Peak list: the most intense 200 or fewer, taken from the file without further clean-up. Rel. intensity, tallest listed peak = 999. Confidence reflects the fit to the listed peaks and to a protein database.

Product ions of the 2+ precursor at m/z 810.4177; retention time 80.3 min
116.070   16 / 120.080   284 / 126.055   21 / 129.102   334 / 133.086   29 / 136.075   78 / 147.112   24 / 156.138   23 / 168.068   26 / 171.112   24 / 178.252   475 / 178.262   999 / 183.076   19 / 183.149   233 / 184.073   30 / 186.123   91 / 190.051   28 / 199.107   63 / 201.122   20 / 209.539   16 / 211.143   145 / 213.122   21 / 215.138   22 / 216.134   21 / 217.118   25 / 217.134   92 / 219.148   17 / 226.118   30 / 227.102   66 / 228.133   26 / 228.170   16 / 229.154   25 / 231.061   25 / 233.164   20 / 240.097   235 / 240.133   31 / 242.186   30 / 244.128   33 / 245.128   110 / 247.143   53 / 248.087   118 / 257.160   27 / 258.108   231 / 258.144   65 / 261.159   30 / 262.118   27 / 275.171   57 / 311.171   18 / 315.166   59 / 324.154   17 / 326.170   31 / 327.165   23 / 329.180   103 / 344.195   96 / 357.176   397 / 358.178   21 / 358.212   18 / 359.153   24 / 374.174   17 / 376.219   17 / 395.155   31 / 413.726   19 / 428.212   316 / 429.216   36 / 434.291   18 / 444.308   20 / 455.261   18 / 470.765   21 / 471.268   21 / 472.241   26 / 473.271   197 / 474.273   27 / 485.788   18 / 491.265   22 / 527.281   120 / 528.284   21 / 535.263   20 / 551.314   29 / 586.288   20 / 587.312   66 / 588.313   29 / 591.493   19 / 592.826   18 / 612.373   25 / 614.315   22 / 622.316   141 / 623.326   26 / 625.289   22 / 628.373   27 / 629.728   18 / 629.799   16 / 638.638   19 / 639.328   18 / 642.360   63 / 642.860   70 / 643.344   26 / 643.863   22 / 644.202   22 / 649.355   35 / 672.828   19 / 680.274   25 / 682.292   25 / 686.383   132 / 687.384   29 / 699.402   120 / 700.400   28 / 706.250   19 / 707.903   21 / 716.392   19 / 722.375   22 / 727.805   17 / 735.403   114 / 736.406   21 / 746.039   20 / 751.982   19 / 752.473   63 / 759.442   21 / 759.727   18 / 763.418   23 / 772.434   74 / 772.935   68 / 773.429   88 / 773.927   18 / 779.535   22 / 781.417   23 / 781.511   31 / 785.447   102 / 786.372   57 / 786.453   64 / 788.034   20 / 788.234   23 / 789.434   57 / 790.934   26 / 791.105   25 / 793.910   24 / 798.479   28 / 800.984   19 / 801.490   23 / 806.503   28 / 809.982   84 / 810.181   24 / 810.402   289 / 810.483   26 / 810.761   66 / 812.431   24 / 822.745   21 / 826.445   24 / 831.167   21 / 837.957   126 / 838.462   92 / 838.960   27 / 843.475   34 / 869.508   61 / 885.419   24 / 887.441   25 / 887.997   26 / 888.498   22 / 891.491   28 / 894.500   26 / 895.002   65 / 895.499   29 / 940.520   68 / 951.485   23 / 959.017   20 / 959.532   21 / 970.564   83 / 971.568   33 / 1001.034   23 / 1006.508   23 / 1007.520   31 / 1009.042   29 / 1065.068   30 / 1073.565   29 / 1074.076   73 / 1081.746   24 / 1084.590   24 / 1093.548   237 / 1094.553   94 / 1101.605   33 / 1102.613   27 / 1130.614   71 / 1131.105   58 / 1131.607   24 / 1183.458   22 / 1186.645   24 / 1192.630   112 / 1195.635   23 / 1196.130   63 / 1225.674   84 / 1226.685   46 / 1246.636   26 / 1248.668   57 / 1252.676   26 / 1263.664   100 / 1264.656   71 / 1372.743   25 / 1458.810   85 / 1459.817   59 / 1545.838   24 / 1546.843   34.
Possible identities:
  (ac)-ASGVAVSDGVIKVFND (99%)
Mods: acetylation on the N-terminus
Bonds covered: 10 of 15
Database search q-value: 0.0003
Protein match: Cofilin-1 (CFL1, P23528)
Residues: 2-17
Protein's organism: Homo sapiens
Ion assignments:
120.080,immonium F
183.076,b2-H2O
226.118,internal SGV-H2O
228.133,internal GVA
231.061,y2-NH3
240.097,b3-H2O
240.133,internal AVS-H2O
244.128,internal SGV
248.087,y2
258.108,b3
258.144,internal AVS
315.166,internal SGVA
329.180,a4
357.176,b4
358.178,b4 iso1
359.153,internal VSDG
395.155,y3
428.212,b5
429.216,b5 iso1
527.281,b6
528.284,b6 iso1
614.315,b7
622.316,y5
735.403,y6
736.406,y6 iso1
891.491,y8
1093.548,y10
1094.553,y10 iso1
1225.674,b13
1226.685,b13 iso1
1246.636,y12-NH3
1263.664,y12
1264.656,y12 iso1
1372.743,b14

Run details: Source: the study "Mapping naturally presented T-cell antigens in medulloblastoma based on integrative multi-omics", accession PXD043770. The sample was prepared from Homo sapiens. Sample conditions: material: brain tumor tissue; clinical group: medulloblastoma; extract: HLA class II immunoprecipitation (Tü39 and L243). No protease was added before measurement. The instrument in this experiment was Orbitrap Fusion Lumos; ions were fragmented by HCD.